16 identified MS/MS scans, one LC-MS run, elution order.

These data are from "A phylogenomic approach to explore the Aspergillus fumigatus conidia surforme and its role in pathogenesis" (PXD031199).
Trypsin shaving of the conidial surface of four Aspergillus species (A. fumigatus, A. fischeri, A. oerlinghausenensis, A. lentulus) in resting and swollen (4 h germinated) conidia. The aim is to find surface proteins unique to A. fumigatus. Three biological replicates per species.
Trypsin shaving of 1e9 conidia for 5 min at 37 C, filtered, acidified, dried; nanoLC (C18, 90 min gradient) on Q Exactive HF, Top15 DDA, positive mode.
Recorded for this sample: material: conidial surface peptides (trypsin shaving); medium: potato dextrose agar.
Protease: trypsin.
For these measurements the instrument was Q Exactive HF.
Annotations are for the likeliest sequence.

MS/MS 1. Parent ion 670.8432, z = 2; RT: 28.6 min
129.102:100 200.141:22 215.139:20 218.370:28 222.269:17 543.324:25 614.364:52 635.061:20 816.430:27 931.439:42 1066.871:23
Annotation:
y6	614.364
y9	931.439
y8	816.430
y5	543.324
Peptide call: [Gln->pyro-Glu]-QVAKDSDAPIGTR (confidence 0.90)
Chemical formula: C56H93N17O21 | Error: -1.0 ppm | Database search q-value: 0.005 | From protein: Glucose repressible protein Grg1, putative (AFUA_5G14210, Q4WW28) | Order taken from the database: Q1-K4, S6-D7, P9-R13

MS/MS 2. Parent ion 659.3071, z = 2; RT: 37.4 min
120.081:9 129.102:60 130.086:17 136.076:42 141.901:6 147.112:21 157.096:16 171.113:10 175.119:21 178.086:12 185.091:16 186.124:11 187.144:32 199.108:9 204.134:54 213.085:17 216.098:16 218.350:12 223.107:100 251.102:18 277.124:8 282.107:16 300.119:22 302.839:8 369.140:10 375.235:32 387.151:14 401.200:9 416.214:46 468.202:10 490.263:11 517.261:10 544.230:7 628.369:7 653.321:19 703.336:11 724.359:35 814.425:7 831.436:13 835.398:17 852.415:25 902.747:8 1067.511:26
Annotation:
a2	223.107
imm(Y)	136.076
y6	724.359
y3	375.235
y9	1067.511
y7	852.415
y1	175.119
y5	653.321
b2	251.102
y7-NH3	835.398
y4	490.263
Peptide call: SYSQQAYDSIR (confidence 0.99)
Chemical formula: C56H84N16O21 | Error: -0.0 ppm | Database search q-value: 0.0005 | From protein: Heat shock protein Awh11, putative (AFUA_1G17370, Q4WR66) | Order taken from the database: S1-Y2, S3-Q4, S9-I10
Probable co-eluting peptide: SPDSVKWTPDGK (2+), giving y1 147.112, b2 185.091, y2 204.134, b3 300.119, b4 387.151, y4 416.214, y5 517.261, y6 703.336, y7 831.436

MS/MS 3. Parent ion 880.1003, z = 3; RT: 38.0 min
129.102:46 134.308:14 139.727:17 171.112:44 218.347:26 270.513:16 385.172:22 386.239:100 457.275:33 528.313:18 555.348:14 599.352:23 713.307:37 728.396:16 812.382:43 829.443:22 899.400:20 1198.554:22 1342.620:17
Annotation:
y4	386.239
y1-H2O	129.102
b2	171.112
y5	457.275
y7	599.352
int(PTGE)	385.172
b12	1198.554
y9	829.443
y6	528.313
y8	728.396
Peptide call: VAIDSPGKEDDAVPTGEQTEAAAPAAK (confidence 0.90)
Chemical formula: C111H180N30O44 | Error: +0.8 ppm | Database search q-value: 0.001 | From protein: RNP domain protein (AFUA_5G07120, Q4WU42) | Order taken from the database: V1-A2, I3-A12, V13-Q18, P24-K27

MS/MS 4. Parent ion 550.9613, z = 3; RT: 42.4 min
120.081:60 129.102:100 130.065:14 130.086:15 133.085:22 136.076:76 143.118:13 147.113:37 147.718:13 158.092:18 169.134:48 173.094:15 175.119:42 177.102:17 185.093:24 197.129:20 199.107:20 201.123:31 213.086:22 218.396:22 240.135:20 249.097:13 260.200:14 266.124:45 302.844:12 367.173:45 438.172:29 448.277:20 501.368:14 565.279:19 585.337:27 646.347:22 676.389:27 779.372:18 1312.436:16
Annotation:
y1-H2O	129.102
b2	266.124
b3	367.173
y1	147.113
y6	676.389
y4	448.277
b5	565.279
b7	779.372
y1-NH3	130.086
y2	260.200
b2-NH3	249.097
Peptide call: HQTPTVDPVVESTIK (confidence 0.99)
Chemical formula: C72H119N19O25 | Error: -0.2 ppm | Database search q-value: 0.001 | From protein: Dienelactone hydrolase family protein (AFUA_6G12740, Q4WLQ0) | Order taken from the database: H1-Q2, P4-T5, V6-D7, P8-V9, V10-E11, S12-T13

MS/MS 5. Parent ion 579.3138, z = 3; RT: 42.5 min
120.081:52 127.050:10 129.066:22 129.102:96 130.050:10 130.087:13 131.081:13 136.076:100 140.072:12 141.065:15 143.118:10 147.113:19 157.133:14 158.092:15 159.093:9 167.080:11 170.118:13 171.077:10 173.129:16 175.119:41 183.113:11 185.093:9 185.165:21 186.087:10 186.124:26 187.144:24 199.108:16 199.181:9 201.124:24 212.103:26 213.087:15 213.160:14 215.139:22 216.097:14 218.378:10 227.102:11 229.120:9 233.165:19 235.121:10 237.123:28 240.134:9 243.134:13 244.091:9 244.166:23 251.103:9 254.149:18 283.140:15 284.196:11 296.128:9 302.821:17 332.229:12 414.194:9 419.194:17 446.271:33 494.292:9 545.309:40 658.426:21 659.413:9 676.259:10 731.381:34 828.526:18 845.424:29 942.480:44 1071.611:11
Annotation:
imm(Y)	136.076
y1-H2O	129.102
y4	446.271
a3	244.166
y6	658.426
y1	147.113
b3-H2O	254.149
y8	828.526
b2-H2O	141.065
a2	131.081
y1-NH3	130.087
y3	332.229
y10	1071.611
int(GLI)	284.196
int(DQGL)	414.194
Peptide call: GTIETYDQGLIVNGKK (confidence 0.90)
Chemical formula: C76H126N20O26 | Error: +2.5 ppm | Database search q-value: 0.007 | Order taken from the database: G1-Y6, D7-Q8, G9-L10, I11-V12, G14-K15

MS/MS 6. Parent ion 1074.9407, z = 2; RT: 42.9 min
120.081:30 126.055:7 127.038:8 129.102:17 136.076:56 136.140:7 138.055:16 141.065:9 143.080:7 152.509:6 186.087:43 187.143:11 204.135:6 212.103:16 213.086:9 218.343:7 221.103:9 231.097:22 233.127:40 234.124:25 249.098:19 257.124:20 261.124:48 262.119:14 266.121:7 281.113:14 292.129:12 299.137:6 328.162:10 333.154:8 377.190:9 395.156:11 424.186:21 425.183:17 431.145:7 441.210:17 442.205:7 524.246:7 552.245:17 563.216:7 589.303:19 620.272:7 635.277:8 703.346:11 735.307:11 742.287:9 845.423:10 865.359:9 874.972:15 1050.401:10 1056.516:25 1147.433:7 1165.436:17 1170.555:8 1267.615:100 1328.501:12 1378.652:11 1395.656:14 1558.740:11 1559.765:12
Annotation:
imm(Y)	136.076
imm(F)	120.081
int(AAN)	257.124
b2	249.098
b11	1165.436
y2	281.113
b12	1328.501
y3	395.156
b7	735.307
b10	1050.401
int(AANA)	328.162
b3	377.190
a2	221.103
int(ANF)	333.154
b11-H2O	1147.433
y5-NH3	563.216
b6	620.272
Peptide call: [Gln->pyro-Glu]-QHKGGEDEADDYVAANANFD (confidence 0.90)
Chemical formula: C90H125N25O37 | Error: +0.0 ppm | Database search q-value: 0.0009 | Order taken from the database: Q1-H2, G4-E6, E8-D10, V13-A17, F19-D20

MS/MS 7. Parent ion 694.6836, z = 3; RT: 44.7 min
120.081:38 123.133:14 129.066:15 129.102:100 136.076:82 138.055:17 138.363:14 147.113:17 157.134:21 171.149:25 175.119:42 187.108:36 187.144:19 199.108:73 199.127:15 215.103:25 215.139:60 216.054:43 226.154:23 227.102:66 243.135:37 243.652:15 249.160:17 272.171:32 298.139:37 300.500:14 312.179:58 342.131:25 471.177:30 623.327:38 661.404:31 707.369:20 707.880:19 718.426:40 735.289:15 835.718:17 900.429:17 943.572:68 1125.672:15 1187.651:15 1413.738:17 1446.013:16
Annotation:
imm(Y)	136.076
y8	943.572
a2	215.139
y1	175.119
y6	718.426
b2	243.135
int(PEA)	298.139
y5	661.404
int(PED)	342.131
y12^2+	707.369
y12	1413.738
y10	1187.651
Peptide call: IEPEAEPEDEPKGPILYR (confidence 0.90)
Chemical formula: C93H144N22O32 | Error: -1.3 ppm | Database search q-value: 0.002 | From protein: Uncharacterized protein (AFUA_2G10670, Q4X1A3) | Order taken from the database: I1-E2, P3-E6, P7-E8, D9-E10, P11-K12, P14-Y17

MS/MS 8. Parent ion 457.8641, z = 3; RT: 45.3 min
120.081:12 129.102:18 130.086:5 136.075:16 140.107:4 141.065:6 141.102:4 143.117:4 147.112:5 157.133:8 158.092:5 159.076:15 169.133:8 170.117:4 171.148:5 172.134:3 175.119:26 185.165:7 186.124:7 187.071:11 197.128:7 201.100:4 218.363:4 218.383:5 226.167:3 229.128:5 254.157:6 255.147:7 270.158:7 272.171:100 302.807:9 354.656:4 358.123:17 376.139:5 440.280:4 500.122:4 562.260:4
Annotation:
y2	272.171
y1	175.119
b2	159.076
int(AD)	187.071
y2-NH3	255.147
b2-H2O	141.065
y1-NH3	158.092
Peptide call: SADHESEDQTPR (confidence 0.90)
Chemical formula: C53H82N18O25 | Error: +0.5 ppm | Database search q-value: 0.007 | Order taken from the database: S1-A2, D3-T10

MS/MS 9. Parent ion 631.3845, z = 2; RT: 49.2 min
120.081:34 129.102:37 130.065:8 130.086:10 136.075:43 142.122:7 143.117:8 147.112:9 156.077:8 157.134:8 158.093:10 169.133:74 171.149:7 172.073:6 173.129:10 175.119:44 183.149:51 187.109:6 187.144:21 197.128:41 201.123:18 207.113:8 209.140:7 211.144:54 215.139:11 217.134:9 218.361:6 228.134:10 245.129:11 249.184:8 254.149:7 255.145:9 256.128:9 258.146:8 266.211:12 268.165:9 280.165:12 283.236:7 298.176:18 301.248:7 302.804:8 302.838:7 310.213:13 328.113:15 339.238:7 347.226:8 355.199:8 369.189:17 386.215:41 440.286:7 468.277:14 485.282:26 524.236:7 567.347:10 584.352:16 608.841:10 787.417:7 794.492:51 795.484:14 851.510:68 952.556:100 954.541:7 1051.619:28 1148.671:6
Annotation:
y9	952.556
int(PV-CO)	169.133
y8	851.510
b2	211.144
y7	794.492
a2	183.149
y1	175.119
y3	386.215
int(PV)	197.128
y10	1051.619
y4	485.282
int(PVT)	298.176
int(VT)	201.123
y3-NH3	369.189
y5	584.352
b5	468.277
b3	310.213
int(PVT-H2O)	280.165
int(VT-CO)	173.129
y1-NH3	158.093
int(GPL)	268.165
int(TGP)	256.128
int(PVTG)	355.199
int(VTG)	258.146
a5	440.286
y11	1148.671
Peptide call: LPVTGPLVVPNR (confidence 0.99)
Chemical formula: C58H100N16O15 | Error: -0.8 ppm | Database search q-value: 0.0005 | From protein: alpha,alpha-trehalase (AFUB_046050, B0Y0F9) | Order taken from the database: P6-L7, P10-N11

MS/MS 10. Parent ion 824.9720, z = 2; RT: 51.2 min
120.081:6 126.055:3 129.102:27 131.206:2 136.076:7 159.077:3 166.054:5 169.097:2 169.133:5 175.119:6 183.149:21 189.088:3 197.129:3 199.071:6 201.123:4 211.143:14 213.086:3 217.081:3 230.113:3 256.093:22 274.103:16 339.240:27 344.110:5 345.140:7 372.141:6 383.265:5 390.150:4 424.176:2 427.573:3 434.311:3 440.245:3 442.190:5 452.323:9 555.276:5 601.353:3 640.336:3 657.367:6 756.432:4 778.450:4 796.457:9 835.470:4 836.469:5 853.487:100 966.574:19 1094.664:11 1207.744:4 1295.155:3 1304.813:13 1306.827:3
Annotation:
y9	853.487
int(PIK)	339.240
b3-H2O	256.093
int(PI-CO)	183.149
y10	966.574
b3	274.103
int(PI)	211.143
y13	1304.813
y11	1094.664
b8	796.457
int(PIKI)	452.323
b4	345.140
b2-H2O	199.071
y1	175.119
y7	657.367
b5	442.190
int(PV-CO)	169.133
b6	555.276
y9-NH3	836.469
b8-H2O	778.450
y8	756.432
y12	1207.744
y9-H2O	835.470
b2	217.081
int(TG)	159.077
y7-NH3	640.336
int(TGA)	230.113
int(PV)	197.129
a2	189.088
b5-H2O	424.176
int(AP)	169.097
Peptide call: DTGAPIKIPVGPGTLGR (confidence 0.99)
Chemical formula: C73H125N21O22 | Error: -0.8 ppm | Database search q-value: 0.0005 | From protein: ATP synthase subunit beta (AFUA_5G10550, Q4WV25) | Order taken from the database: D1-T2, G11-G16

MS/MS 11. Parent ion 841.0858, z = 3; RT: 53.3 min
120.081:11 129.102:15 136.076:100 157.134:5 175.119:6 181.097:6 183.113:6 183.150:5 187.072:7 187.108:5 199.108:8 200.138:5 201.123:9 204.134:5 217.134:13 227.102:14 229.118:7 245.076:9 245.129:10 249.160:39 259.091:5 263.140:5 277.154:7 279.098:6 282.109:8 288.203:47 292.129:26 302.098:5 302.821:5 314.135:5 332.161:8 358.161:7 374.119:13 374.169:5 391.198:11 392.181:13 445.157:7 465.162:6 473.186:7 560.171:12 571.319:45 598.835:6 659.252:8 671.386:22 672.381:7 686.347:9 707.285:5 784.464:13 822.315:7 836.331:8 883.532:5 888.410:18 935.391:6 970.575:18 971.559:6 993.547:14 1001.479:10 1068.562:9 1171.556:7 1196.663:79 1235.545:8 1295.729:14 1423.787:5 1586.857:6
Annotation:
imm(Y)	136.076
y11	1196.663
a2	249.160
int(YQ)	292.129
y6	671.386
y9	970.575
y1-H2O	129.102
int(PE)	227.102
y12	1295.729
b3	392.181
y7	784.464
int(DEE)	374.119
int(VYQ)	391.198
int(EV-CO)	201.123
int(DE)	245.076
int(PE-CO)	199.108
b7	836.331
int(DA)	187.072
int(EV)	229.118
b2	277.154
int(EEV)	358.161
int(DEEV)	473.186
int(ADEE)	445.157
y11^2+	598.835
int(YD)	279.098
b8	935.391
y14	1586.857
int(YDAD)	465.162
int(DAD)	302.098
int(PES)	314.135
b6	707.285
y8	883.532
int(VY)	263.140
b3-H2O	374.169
y2-NH3	187.108
y13	1423.787
y2	204.134
int(EE)	259.091
Peptide call: IYDADEEVYQVPESVLPRVDGK (confidence 0.99)
Chemical formula: C112H173N27O39 | Error: -1.1 ppm | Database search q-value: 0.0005 | Order taken from the database: I1-Y2, A4-E6, P12-E13, P17-D20, G21-K22

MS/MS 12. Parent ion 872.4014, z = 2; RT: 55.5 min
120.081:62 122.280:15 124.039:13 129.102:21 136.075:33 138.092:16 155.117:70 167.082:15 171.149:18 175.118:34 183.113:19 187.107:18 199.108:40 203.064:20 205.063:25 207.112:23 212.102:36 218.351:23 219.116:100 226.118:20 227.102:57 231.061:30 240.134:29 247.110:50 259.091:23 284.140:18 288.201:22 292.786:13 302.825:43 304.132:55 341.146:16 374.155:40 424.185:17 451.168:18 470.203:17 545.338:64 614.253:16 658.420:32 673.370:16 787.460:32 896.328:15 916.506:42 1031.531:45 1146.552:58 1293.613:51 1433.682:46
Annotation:
a2	219.116
y5	545.338
imm(F)	120.081
y10	1146.552
b3	304.132
y11	1293.613
b2	247.110
y13-CH4SO	1433.682
y9	1031.531
y8	916.506
y1	175.118
y6	658.420
y7	787.460
int(DD)	231.061
b3-CH4SO	240.134
int(GM[Oxidation])	205.063
int(EE)	259.091
y2	288.201
int(DD-CO)	203.064
b2-CH4SO	183.113
b4	451.168
Peptide call: M[Oxidation]VGM[Oxidation]FDDEEIGSLLR (confidence 0.99)
Chemical formula: C73H118N18O27S2 | Error: +1.6 ppm | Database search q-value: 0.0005 | Order taken from the database: M1-V2, G11-L13

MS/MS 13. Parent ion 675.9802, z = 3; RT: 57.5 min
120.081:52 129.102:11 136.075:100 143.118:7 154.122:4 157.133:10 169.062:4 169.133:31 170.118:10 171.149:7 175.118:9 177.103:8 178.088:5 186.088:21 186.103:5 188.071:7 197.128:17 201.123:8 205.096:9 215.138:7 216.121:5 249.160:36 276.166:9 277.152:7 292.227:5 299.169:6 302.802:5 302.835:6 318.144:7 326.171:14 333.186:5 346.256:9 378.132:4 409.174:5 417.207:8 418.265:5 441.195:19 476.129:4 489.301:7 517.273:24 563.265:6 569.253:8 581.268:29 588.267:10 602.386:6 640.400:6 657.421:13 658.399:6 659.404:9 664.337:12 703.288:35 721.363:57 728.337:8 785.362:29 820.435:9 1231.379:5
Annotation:
imm(Y)	136.075
y7-CH4SO	721.363
imm(F)	120.081
a2	249.160
int(PVEDFD)	703.288
y7	785.362
y5	581.268
y5-CH4SO	517.273
int(PVED)	441.195
int(PVE)	326.171
y6-CH4SO	664.337
int(PVEDF)	588.267
y2	276.166
y1	175.118
y6	728.337
b2	277.152
Peptide call: YIPVEDFDYVGFGTM[Oxidation]TR (confidence 0.90)
Chemical formula: C93H132N20O29S | Error: -0.1 ppm | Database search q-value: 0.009 | Order taken from the database: Y1-I2, P3-V10, G13-M15

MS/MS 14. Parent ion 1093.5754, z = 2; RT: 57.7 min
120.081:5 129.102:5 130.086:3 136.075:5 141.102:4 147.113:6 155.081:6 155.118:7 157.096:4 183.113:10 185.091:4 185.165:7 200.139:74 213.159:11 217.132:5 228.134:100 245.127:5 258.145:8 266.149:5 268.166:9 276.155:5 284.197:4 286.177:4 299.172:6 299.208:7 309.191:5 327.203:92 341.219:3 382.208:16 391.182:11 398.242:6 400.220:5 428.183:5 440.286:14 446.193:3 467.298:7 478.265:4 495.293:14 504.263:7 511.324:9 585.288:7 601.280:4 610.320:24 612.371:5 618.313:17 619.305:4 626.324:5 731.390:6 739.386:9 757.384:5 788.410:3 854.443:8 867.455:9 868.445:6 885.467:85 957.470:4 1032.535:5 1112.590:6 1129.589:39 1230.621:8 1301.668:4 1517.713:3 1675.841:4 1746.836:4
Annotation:
b2	228.134
b3	327.203
b9	885.467
a2	200.139
y10	1129.589
int(PGLNID)	610.320
y5	618.313
int(PGLN)	382.208
int(PGLNI)	495.293
b4	440.286
y3	391.182
int(IV)	213.159
int(PGL)	268.166
b9-H2O	867.455
b5	511.324
y2-H2O	258.145
int(IV-CO)	185.165
y4	504.263
a3	299.208
y1	147.113
y6	731.390
b9-NH3	868.445
int(GLNI)	398.242
int(PG)	155.081
int(PF)	245.127
y2	276.155
y9	1032.535
imm(F)	120.081
y1-H2O	129.102
int(PF-CO)	217.132
b3-H2O	309.191
b6	612.371
int(VIA)	284.197
b13	1301.668
y5-NH3	601.280
int(IAT)	286.177
int(LNI)	341.219
y1-NH3	130.086
y7	788.410
Peptide call: NIVIATGSEATPFPGLNIDEK (confidence 0.99)
Chemical formula: C97H156N24O33 | Error: +4.4 ppm | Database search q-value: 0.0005 | From protein: Dihydrolipoyl dehydrogenase (AFUA_2G02100, Q4WIE8) | Order taken from the database: N1-I2, G7-E9, A10-T11

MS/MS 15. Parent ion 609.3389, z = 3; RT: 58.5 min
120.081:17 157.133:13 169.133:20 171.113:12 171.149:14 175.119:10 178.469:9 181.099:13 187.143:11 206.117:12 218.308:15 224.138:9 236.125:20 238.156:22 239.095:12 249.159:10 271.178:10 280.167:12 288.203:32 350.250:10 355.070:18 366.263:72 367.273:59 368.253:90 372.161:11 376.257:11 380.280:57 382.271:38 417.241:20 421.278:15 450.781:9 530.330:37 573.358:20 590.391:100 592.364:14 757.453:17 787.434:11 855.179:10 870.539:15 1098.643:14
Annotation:
y4	530.330
y2	288.203
y3	417.241
y6	757.453
y7	870.539
y9	1098.643
y2-NH3	271.178
y1	175.119
Peptide call: VSQTNPTVELNLLELR (confidence 0.90)
Chemical formula: C79H136N22O27 | Error: +0.2 ppm | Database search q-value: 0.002 | Order taken from the database: V1-T7, V8-E9, N11-L12

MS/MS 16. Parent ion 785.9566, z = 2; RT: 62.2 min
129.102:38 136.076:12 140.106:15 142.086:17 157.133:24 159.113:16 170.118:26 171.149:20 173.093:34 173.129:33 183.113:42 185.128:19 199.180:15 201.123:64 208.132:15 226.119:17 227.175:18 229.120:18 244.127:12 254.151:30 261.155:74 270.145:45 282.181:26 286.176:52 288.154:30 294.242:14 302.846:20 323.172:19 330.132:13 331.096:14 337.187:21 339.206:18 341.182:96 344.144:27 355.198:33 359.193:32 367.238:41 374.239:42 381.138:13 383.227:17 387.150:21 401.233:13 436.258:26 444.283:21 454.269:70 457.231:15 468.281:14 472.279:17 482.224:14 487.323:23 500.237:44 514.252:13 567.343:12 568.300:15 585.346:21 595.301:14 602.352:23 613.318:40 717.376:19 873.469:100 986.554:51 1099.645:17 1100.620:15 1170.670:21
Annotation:
y8	873.469
y2	261.155
b5-H2O	454.269
b2	201.123
int(TAL)	286.176
y9	986.554
int(SVT-H2O)	270.145
y3	374.239
b2-H2O	183.113
y1-H2O	129.102
a2	173.129
int(SVTA)	359.193
int(SVT)	288.154
int(DDL)	344.144
b3-H2O	282.181
y4	487.323
y5	602.352
a5	444.283
int(GVDD)	387.150
y11	1170.670
y6	717.376
b4-H2O	383.227
y10	1099.645
b5	472.279
int(DDLL)	457.231
int(VDD)	330.132
b4	401.233
b6-H2O	567.343
y2-NH3	244.127
Peptide call: ISVTALIGVDDLLNK (confidence 0.99)
Chemical formula: C70H123N17O23 | Error: +0.6 ppm | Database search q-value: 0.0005 | From protein: Class I hydrophobin B (rodB, E9QT94) | Order taken from the database: I1-S2, V3-T4, G8-V9, N14-K15